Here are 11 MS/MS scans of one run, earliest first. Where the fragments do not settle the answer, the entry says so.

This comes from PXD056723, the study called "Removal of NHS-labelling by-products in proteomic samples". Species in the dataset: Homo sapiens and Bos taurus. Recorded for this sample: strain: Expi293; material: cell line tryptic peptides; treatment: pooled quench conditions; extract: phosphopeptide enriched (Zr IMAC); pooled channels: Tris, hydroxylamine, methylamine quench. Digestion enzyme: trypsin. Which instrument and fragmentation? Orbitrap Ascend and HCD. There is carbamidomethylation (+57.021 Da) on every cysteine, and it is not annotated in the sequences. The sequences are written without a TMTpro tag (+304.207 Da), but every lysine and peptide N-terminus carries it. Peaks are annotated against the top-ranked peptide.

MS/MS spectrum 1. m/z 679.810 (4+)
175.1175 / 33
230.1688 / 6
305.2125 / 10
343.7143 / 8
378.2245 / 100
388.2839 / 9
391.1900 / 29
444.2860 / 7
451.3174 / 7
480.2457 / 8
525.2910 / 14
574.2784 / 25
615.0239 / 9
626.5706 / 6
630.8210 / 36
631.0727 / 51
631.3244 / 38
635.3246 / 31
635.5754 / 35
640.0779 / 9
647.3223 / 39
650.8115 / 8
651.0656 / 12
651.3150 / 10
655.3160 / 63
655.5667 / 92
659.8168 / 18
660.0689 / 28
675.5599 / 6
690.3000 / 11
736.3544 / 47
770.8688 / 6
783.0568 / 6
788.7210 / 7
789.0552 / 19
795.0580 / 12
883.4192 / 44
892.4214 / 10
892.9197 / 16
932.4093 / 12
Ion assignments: y1 = 175.1175; y3 = 391.1900; y6 = 690.3000; y8²⁺ = 480.2457; y13²⁺ = 736.3544; y17²⁺ = 932.4093; b3²⁺ = 343.7143; y14-H3PO4²⁺ = 770.8688; y17-H3PO4²⁺ = 883.4192; b4-H3PO4²⁺ = 378.2245; b8-H3PO4²⁺ = 574.2784; prec-H3PO4⁴⁺ = 655.3160; prec-NH3⁴⁺ = 675.5599; intact tag = 305.2125; prec-H3PO4⁴⁺+i = 655.5667
Interpretation: RPQS(ph)PGAS(ph)PSQAERLPSDSER
How sure: probable
Other candidates: none in contention
Theoretical neutral mass: 2715.2339 Da; Matched intensity: 53%; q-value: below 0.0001

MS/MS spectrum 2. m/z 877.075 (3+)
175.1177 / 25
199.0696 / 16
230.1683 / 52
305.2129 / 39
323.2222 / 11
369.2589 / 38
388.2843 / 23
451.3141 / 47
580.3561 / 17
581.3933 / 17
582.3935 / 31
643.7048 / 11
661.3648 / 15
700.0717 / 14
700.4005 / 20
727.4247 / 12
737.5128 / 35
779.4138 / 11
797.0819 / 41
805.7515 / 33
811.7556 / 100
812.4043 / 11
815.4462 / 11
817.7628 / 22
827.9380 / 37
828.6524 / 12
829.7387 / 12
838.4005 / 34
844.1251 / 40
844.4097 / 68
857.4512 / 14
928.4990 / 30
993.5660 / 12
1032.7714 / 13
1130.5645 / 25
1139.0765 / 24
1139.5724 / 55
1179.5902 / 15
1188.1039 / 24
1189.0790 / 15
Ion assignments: y1 = 451.3141; y2 = 580.3561; y3 = 727.4247; y5 = 928.4990; b1 = 737.5128; b1²⁺ = 369.2589; b7-H3PO4²⁺ = 661.3648; prec-H3PO4³⁺ = 844.4097; intact tag = 305.2129
Interpretation: KPSTS(ph)DDS(ph)DSNFEK
How sure: outside chance
Other candidates: KPS(ph)TS(ph)DDSDSNFEK [outside chance]; KPS(ph)TSDDS(ph)DSNFEK [outside chance]; KPST(ph)S(ph)DDSDSNFEK [outside chance]
Too few site-determining ions to place the modification firmly.

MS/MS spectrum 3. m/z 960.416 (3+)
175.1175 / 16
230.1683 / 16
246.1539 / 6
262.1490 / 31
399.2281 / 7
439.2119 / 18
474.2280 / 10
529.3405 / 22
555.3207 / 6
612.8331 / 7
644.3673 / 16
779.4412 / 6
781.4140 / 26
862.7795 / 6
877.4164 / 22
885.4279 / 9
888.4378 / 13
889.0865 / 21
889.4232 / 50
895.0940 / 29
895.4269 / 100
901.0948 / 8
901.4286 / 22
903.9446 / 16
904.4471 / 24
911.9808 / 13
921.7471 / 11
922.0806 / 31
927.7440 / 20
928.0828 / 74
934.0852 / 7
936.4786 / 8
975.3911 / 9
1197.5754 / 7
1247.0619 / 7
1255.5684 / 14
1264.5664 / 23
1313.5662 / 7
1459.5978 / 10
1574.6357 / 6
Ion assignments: y1 = 175.1175; y4 = 529.3405; y5 = 644.3673; y7 = 888.4378; y3-NH3 = 399.2281; y12-H3PO4 = 1459.5978; y13-H3PO4 = 1574.6357; b5-H3PO4²⁺ = 555.3207; b6-H3PO4²⁺ = 612.8331; prec-H3PO4³⁺ = 927.7440
Interpretation: KTS(ph)SDDES(ph)EEDEDDLLQR
How sure: uncertain
Other candidates: KTSS(ph)DDES(ph)EEDEDDLLQR [outside chance]; KT(ph)SSDDES(ph)EEDEDDLLQR [outside chance]
Too few site-determining ions to place the modification firmly.

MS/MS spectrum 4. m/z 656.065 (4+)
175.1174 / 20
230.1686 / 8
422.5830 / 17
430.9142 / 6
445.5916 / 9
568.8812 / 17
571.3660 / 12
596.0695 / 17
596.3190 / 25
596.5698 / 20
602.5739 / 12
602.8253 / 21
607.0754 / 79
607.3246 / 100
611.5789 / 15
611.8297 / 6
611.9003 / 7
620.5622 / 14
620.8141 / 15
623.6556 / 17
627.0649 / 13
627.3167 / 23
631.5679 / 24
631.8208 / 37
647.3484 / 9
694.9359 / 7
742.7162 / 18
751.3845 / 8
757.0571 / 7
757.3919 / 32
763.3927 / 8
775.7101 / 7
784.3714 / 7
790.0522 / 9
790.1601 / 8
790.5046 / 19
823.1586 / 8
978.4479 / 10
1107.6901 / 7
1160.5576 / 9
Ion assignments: y1 = 175.1174; y5 = 647.3484; y8 = 978.4479; y10-H3PO4 = 1160.5576; prec-H3PO4⁴⁺ = 631.5679; prec-H3PO4⁴⁺+i = 631.8208
Interpretation: S(ph)TSRKDS(ph)ISEDEMVLR
How sure: uncertain
Other candidates: STS(ph)RKDS(ph)ISEDEMVLR [outside chance]; ST(ph)SRKDS(ph)ISEDEMVLR [outside chance]; S(ph)TS(ph)RKDSISEDEMVLR [outside chance]
Too few site-determining ions to place the modification firmly.

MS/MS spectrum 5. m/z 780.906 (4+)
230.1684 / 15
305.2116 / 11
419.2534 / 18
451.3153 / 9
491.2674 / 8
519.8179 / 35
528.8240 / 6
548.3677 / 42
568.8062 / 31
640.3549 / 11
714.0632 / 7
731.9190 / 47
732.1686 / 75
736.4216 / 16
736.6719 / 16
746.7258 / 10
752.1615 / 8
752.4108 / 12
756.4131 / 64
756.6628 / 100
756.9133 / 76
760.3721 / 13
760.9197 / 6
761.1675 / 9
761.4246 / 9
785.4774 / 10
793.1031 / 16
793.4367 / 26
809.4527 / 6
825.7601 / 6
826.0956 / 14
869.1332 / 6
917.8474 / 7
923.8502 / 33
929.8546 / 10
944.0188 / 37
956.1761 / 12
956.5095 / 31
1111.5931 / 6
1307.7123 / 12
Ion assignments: y1 = 451.3153; y2 = 548.3677; y7²⁺ = 568.8062; y16³⁺ = 826.0956; b1 = 419.2534; b4 = 760.3721; b6²⁺ = 640.3549; b9²⁺ = 809.4527; b14³⁺ = 746.7258; y5-H3PO4 = 785.4774; y7-H3PO4²⁺ = 519.8179; b12-H3PO4²⁺ = 944.0188; prec-H3PO4⁴⁺ = 756.4131; intact tag = 305.2116; prec-H3PO4⁴⁺+i = 756.6628; prec-H3PO4⁴⁺+2i = 756.9133
Interpretation: NPEDKSPQLSLS(ph)PRPAS(ph)PK
How sure: secure
Other candidates: none in contention
Theoretical neutral mass: 3119.6239 Da; Matched intensity: 55%; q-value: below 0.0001

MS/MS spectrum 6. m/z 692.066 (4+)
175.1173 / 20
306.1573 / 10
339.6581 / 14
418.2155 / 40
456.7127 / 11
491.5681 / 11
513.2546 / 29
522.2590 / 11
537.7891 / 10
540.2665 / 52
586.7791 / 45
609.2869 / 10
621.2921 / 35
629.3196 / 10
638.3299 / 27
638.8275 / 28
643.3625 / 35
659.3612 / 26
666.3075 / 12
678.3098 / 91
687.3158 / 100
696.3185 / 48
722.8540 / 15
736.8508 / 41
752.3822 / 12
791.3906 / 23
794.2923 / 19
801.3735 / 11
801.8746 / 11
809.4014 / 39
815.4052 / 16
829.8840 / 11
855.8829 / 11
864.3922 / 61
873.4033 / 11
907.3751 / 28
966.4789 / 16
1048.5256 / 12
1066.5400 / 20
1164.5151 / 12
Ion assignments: y1 = 175.1173; y2 = 306.1573; y4 = 540.2665; y6 = 794.2923; y7 = 907.3751; y10 = 1164.5151; b7²⁺ = 522.2590; b8²⁺ = 586.7791; b10²⁺ = 687.3158; b11²⁺ = 736.8508; b12²⁺ = 801.3735; b13²⁺ = 829.8840; b14²⁺ = 873.4033; b21³⁺ = 864.3922; y5-H3PO4 = 609.2869; y6-H3PO4 = 696.3185; y7-H3PO4 = 809.4014; y10-H3PO4 = 1066.5400; b6-H2O²⁺ = 456.7127; b7-H2O²⁺ = 513.2546; b8-H3PO4²⁺ = 537.7891; b9-H2O²⁺ = 621.2921; b10-H3PO4²⁺ = 638.3299; b10-H2O²⁺ = 678.3098; b12-H3PO4²⁺ = 752.3822; b10-H3PO4²⁺+i = 638.8275; b12²⁺+i = 801.8746
Interpretation: RS(ph)SAGSLESNVEGSIISS(ph)PHMR
How sure: uncertain
Other candidates: RSS(ph)AGSLESNVEGSIISS(ph)PHMR [outside chance]; RSSAGS(ph)LESNVEGSIISS(ph)PHMR [outside chance]
Too few site-determining ions to place the modification firmly.

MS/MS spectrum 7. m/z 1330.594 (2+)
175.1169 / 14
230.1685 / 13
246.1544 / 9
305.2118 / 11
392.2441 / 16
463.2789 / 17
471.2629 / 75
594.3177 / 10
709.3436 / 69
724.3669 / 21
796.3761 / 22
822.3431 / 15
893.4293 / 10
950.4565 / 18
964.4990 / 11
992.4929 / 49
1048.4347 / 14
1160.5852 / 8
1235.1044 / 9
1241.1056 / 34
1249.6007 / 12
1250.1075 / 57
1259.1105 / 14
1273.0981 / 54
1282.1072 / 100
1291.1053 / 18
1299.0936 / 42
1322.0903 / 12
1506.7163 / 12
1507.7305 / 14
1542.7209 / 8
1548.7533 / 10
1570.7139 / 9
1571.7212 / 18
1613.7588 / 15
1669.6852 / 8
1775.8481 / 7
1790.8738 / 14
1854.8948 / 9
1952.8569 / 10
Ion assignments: y1 = 175.1169; y2 = 246.1544; y5 = 471.2629; y8 = 822.3431; y10 = 1048.4347; b1 = 392.2441; b2 = 463.2789; b3 = 594.3177; b4 = 709.3436; b5 = 796.3761; b6 = 893.4293; b7 = 992.4929; b9 = 1160.5852; y8-H3PO4 = 724.3669; y10-H3PO4 = 950.4565; y16-H3PO4 = 1570.7139; b13-CH4SO = 1548.7533; a7 = 964.4990; prec-NH3²⁺ = 1322.0903; intact tag = 305.2118
Interpretation: SAMDSPVPASM(ox)FAPEPSS(ph)PGAAR
How sure: probable
Other candidates: none in contention
Theoretical neutral mass: 2659.1984 Da; Matched intensity: 47%

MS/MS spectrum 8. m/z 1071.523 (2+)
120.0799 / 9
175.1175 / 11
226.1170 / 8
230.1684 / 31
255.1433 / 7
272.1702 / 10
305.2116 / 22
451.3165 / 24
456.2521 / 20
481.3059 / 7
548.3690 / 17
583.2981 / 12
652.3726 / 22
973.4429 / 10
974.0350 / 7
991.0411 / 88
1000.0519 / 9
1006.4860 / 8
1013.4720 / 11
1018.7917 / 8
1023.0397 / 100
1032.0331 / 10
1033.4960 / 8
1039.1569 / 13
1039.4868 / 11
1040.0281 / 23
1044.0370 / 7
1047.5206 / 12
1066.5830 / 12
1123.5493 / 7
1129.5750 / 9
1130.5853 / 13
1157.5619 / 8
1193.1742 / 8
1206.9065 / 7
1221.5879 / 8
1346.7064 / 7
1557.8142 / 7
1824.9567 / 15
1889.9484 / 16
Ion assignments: y1 = 175.1175; y2 = 272.1702; y4 = 456.2521; y6 = 652.3726; y9 = 1013.4720; b8 = 1129.5750; y2-NH3 = 255.1433; y14-H3PO4 = 1346.7064; imm. F = 120.0799; intact tag = 305.2116; b8+i = 1130.5853
Interpretation: M(ox)FVSSSGLPPS(ph)PVPSPR
How sure: probable
Other candidates: none in contention
Theoretical neutral mass: 2141.0553 Da; Matched intensity: 22%; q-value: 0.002

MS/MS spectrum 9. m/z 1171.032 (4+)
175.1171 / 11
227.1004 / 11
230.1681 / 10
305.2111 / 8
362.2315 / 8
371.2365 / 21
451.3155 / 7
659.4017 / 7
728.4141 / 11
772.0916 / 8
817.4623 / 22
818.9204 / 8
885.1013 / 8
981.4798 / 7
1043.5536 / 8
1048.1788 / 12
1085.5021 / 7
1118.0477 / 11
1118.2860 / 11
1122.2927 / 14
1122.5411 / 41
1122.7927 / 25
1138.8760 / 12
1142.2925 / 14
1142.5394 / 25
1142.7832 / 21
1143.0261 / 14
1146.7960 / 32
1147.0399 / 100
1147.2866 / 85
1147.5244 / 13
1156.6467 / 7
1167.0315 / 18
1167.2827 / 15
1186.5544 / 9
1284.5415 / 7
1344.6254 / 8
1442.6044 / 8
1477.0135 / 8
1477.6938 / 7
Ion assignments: y1 = 175.1171; y3 = 371.2365; y11 = 1284.5415; y13 = 1442.6044; y28³⁺ = 1142.7832; b1 = 362.2315; b4 = 659.4017; b6 = 817.4623; b8 = 1043.5536; b9 = 1156.6467; b13²⁺ = 818.9204; y10-H3PO4 = 1085.5021; y11-H3PO4 = 1186.5544; y13-H3PO4 = 1344.6254; b5-H2O = 728.4141; intact tag = 305.2111
Interpretation: GPLSSAPEIVHEDLKMGS(ph)DGESDQASATSSDEVQS(ph)PVR
How sure: outside chance
Other candidates: GPLSSAPEIVHEDLKMGSDGES(ph)DQASATSSDEVQS(ph)PVR [outside chance]
Too few site-determining ions to place the modification firmly.

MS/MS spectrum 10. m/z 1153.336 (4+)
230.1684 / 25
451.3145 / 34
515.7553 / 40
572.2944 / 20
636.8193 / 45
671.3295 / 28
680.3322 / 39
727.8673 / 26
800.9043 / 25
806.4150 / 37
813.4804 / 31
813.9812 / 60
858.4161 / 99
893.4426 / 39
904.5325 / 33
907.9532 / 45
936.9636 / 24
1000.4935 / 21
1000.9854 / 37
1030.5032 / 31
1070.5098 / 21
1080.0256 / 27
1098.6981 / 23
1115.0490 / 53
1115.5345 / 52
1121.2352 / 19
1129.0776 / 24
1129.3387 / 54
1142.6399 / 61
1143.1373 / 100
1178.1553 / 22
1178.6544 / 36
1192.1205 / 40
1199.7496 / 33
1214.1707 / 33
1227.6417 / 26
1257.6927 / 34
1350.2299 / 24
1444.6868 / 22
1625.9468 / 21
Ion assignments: y1 = 451.3145; y5 = 1098.6981; y6 = 1199.7496; y10 = 1625.9468; y10²⁺ = 813.4804; b5 = 806.4150; b6 = 893.4426; b7 = 1030.5032; b7²⁺ = 515.7553; b8²⁺ = 572.2944; b9²⁺ = 636.8193; b10²⁺ = 680.3322; b12²⁺ = 800.9043; b13²⁺ = 858.4161; b14²⁺ = 907.9532; b16²⁺ = 1000.4935; b19²⁺ = 1115.0490; y12-H3PO4²⁺ = 904.5325; y16-H3PO4²⁺ = 1142.6399; y17-H3PO4²⁺ = 1178.1553; b10-H2O²⁺ = 671.3295; b11-H2O²⁺ = 727.8673; b18-H2O²⁺ = 1070.5098; y10²⁺+i = 813.9812; y16-H3PO4²⁺+i = 1143.1373; y17-H3PO4²⁺+i = 1178.6544
Interpretation: GISEDSHLESLQDVGQSAAPTFMIS(ph)PETVTGTGKK
How sure: secure
Other candidates: none in contention
Theoretical neutral mass: 4609.3444 Da; Matched intensity: 70%

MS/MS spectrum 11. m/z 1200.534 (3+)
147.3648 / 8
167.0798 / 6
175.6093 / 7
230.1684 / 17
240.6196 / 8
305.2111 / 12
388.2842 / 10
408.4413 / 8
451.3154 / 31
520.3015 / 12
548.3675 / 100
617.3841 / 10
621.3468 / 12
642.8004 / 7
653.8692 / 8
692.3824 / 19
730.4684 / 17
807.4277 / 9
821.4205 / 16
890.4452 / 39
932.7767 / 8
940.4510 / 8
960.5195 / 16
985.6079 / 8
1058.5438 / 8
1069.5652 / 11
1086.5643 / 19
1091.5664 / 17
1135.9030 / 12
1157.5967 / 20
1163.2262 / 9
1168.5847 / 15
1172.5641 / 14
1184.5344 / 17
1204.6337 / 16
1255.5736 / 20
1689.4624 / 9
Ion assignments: y1 = 451.3154; y2 = 548.3675; b3 = 520.3015; b4 = 621.3468; b5 = 692.3824; b6 = 821.4205; b9 = 1184.5344; b10 = 1255.5736; y3-H3PO4 = 617.3841; y4-H3PO4 = 730.4684; y6-H3PO4 = 960.5195; y7-H3PO4 = 1091.5664; y8-H3PO4 = 1204.6337; b7-H3PO4 = 890.4452; b9-H3PO4 = 1086.5643; b10-H3PO4 = 1157.5967; intact tag = 305.2111
Interpretation: GSATAES(ph)PVACSNSCSSFILMDDLS(ph)PK
How sure: secure
Other candidates: none in contention
Theoretical neutral mass: 3598.5929 Da; Matched intensity: 67%